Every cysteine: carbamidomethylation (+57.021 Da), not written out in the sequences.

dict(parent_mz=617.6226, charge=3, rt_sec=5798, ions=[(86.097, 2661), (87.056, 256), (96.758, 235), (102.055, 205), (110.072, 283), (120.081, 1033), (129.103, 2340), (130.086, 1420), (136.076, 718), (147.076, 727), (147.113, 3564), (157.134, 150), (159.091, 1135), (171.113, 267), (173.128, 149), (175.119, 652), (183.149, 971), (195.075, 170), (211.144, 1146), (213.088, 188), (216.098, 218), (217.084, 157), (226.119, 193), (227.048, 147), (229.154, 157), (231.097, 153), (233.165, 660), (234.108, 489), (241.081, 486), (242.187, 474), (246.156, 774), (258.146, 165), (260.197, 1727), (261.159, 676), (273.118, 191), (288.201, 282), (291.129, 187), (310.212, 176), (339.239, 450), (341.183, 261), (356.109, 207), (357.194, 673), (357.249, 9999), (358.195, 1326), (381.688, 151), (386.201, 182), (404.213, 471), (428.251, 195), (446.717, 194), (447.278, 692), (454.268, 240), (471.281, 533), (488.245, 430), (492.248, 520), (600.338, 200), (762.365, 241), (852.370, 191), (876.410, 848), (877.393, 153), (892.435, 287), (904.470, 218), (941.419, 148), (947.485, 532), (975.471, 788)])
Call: EEDATDKVAPTAMPTM[+15.9949]K - uncertain; EEDATDKVAPTAM[+15.9949]PTMK - outside chance
The peaks do not settle the modification site.
Neutral mass: 1849.846 Da
Ions assigned for the leading candidate: 102.06 a1+, 129.10 y1-H2O+, 130.09 y1-NH3+, 147.11 y1+, 231.10 a2+, 241.08 b2-H2O+, 356.11 b3-H2O+, 428.25 y4-CH4SO+, 446.72 y8++, 492.25 y4+, 892.44 y8+, 941.42 b9-H2O+

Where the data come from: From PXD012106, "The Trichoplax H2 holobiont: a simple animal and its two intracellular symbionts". Organism of origin: Trichoplax sp. H2. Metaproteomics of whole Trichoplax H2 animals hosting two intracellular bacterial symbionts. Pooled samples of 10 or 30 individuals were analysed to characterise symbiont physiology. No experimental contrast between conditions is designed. The sample: material: whole animals. The enzyme used for digestion was trypsin. Acquired on Q Exactive with HCD.